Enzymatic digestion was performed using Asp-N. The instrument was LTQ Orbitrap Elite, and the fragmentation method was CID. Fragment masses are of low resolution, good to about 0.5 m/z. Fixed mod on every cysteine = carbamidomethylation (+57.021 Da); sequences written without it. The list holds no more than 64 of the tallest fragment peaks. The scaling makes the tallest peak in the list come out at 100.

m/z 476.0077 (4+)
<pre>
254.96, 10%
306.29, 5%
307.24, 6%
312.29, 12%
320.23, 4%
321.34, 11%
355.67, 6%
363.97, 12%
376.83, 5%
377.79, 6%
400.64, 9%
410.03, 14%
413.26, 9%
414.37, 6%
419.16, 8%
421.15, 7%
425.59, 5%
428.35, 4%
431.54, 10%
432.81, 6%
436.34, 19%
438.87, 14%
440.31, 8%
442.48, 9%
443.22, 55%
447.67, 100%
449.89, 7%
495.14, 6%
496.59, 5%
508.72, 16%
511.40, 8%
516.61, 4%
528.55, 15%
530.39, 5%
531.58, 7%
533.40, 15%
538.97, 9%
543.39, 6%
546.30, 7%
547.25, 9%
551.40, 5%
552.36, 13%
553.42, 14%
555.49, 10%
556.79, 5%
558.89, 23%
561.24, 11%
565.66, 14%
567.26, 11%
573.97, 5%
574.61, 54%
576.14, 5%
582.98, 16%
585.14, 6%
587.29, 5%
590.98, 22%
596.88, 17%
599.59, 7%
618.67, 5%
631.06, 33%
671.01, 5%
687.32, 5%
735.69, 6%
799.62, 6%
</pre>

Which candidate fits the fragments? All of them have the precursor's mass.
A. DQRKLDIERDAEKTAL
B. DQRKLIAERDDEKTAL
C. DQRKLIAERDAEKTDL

Option B.

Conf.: confident
Assigned peaks: b11+++ 447.67 | y10++ 574.61 | y11++ 631.06 | y14+++ 553.42 | y5+ 561.24 | b5++ 321.34 | b14+++ 567.26 | b7++ 413.26 | y9++ 538.97 | y12++ 687.32 | b11++ 671.01